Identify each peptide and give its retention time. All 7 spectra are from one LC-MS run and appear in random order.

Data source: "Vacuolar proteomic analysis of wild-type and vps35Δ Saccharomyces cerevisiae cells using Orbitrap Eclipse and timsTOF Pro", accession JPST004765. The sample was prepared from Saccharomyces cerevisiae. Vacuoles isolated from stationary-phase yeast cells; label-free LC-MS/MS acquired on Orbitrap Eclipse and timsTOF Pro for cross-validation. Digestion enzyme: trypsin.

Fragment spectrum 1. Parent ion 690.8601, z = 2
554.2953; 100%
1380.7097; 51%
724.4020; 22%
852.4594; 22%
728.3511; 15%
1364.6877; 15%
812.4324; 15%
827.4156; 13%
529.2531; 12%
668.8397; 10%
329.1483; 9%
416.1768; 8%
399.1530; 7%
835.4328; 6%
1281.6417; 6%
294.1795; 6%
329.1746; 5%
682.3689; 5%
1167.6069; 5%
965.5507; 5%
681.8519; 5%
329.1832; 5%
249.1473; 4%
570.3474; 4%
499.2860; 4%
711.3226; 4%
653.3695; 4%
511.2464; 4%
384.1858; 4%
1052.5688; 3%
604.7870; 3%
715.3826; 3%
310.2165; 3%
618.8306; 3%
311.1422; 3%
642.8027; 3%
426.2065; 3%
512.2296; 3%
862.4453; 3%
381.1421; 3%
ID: VNDSLQAVPYFK
Match probability: 99%
Identified fragments: y4 554.2953, precursor 1380.7097, y6 724.4020, y7 852.4594, b7 728.3511, b8 827.4156, b5 529.2531, b3 329.1483, b4 416.1768, b4-NH3 399.1530, y7-NH3 835.4328, y11 1281.6417, y2 294.1795, y10 1167.6069, y8 965.5507, precursor-H2O^2 681.8519, int(SLQ) 329.1832, b7-NH3 711.3226, y5 653.3695, b5-H2O 511.2464, y9 1052.5688, b5-NH3 512.2296
RT (min): 17.7

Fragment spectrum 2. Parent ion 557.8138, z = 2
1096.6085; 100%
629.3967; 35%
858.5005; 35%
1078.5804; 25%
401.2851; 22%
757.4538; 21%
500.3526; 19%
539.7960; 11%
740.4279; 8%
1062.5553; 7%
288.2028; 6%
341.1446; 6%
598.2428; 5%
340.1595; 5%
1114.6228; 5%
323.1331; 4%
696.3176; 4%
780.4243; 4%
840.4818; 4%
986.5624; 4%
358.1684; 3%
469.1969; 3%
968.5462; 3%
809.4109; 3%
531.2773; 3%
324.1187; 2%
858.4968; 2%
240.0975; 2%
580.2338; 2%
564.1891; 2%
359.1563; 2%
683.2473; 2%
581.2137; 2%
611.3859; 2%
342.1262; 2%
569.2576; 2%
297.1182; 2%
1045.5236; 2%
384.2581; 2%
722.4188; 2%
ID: QQTQEVLLR
Match probability: 99%
Identified fragments: y5 629.3967, y7 858.5005, y3 401.2851, y6 757.4538, y4 500.3526, y6-NH3 740.4279, y2 288.2028, b3-NH3 341.1446, b5-NH3 598.2428, b3-H2O 340.1595, precursor 1114.6228, y7-H2O 840.4818, y8 986.5624, b3 358.1684, b4-NH3 469.1969, y8-H2O 968.5462, b7-H2O 809.4109, b2-NH3 240.0975, int(TQE) 359.1563, y5-H2O 611.3859, y3-NH3 384.2581
RT (min): 12.3

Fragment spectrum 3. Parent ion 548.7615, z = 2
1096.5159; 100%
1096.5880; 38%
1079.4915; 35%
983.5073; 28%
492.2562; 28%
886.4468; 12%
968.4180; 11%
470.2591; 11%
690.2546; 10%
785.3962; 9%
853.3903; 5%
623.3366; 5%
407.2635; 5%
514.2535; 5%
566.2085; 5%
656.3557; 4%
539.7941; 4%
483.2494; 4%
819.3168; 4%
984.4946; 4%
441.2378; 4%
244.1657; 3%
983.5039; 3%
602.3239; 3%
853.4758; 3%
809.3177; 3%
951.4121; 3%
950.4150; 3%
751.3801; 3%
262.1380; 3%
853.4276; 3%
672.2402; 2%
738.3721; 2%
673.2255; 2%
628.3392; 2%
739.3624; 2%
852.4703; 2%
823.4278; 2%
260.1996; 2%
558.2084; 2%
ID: KDDDTDFLK
Match probability: 99%
Identified fragments: precursor 1096.5159, y8 968.4180, b6 690.2546, y7 853.3903, y5 623.3366, y3 407.2635, b7-H2O 819.3168, b8 isotope 951.4121, b8 950.4150, b6-H2O 672.2402, y6 738.3721, b6-NH3 673.2255, y2 260.1996, b5-NH3 558.2084
RT (min): 11.6

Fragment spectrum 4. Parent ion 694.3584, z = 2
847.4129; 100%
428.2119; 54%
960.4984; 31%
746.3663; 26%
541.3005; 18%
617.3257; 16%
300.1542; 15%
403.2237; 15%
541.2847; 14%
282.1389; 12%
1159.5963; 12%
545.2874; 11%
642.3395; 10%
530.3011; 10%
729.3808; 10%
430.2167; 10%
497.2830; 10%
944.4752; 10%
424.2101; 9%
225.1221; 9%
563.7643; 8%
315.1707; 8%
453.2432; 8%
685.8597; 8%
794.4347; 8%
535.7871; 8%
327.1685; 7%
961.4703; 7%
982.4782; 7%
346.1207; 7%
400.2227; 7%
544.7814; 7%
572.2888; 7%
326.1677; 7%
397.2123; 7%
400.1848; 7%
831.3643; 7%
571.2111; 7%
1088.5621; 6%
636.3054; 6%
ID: DIAQITEDVANAK
Match probability: 99%
Identified fragments: y8 847.4129, b4 428.2119, y9 960.4984, y7 746.3663, b5 541.3005, y6 617.3257, b3 300.1542, y4 403.2237, y11 1159.5963, b6 642.3395, y8^2 424.2101, y3-NH3 315.1707, int(TED) 346.1207, y10^2 544.7814, int(DVAN) 400.1848, y10 1088.5621
RT (min): 17.3

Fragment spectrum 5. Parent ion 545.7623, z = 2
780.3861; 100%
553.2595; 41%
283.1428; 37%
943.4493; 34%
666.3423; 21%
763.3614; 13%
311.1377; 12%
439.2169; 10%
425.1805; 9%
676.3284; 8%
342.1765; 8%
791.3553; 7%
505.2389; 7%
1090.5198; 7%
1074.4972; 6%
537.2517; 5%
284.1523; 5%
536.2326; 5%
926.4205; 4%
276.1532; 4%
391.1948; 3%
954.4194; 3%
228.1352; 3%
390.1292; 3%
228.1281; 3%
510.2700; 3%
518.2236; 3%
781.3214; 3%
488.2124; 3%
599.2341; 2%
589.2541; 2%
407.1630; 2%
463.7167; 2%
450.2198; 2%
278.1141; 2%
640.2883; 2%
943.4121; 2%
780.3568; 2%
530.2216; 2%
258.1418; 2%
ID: FYNINYEK
Match probability: 99%
Identified fragments: y6 780.3861, y4 553.2595, a2 283.1428, y7 943.4493, y5 666.3423, y6-NH3 763.3614, b2 311.1377, y3 439.2169, b3 425.1805, int(NIN) 342.1765, int(YNIN) 505.2389, precursor 1090.5198, precursor-NH3^2 537.2517, y4-NH3 536.2326, y2 276.1532, int(YNI) 391.1948, int(NI) 228.1352, y7-NH3^2 463.7167, int(YN) 278.1141, y2-H2O 258.1418
RT (min): 13.1

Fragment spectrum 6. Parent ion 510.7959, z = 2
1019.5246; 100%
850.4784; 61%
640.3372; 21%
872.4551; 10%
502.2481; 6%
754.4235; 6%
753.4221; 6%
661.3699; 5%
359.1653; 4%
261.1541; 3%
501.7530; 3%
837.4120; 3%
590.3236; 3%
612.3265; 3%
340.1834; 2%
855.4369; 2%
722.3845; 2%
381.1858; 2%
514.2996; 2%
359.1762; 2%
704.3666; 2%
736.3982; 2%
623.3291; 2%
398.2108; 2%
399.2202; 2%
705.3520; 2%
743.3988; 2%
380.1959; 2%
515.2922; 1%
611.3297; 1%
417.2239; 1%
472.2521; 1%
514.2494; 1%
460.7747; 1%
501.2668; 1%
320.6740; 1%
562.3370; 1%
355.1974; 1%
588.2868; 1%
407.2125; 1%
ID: GIPIEIHNK
Match probability: 99%
Identified fragments: y7 850.4784, y5 640.3372, y6 753.4221, y2 261.1541, int(PIEIH) 590.3236, int(PIE) 340.1834, y3-NH3 381.1858, int(PIEIHN) 704.3666, y6-NH3 736.3982, y3 398.2108, y7-NH3^2 417.2239, y5^2 320.6740
RT (min): 12.0

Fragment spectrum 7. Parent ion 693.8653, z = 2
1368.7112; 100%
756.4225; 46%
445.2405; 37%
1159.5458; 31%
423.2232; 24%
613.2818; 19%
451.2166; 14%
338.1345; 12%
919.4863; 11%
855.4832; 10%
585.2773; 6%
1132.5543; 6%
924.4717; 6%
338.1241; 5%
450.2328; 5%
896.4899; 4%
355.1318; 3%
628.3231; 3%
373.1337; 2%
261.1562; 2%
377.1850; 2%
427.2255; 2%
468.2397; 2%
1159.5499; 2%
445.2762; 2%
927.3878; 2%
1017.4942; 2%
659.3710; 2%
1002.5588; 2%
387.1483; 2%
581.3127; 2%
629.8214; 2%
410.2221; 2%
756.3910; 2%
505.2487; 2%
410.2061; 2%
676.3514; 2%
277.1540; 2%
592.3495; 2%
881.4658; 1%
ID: QPEIYPTIPSNK
Match probability: 99%
Identified fragments: y7 756.4225, y4 445.2405, b4-NH3 451.2166, b3-NH3 338.1345, y8 919.4863, b8-H2O 924.4717, b4-H2O 450.2328, y2 261.1562, y4-H2O 427.2255, b4 468.2397, y6 659.3710, y10^2 581.3127
RT (min): 14.7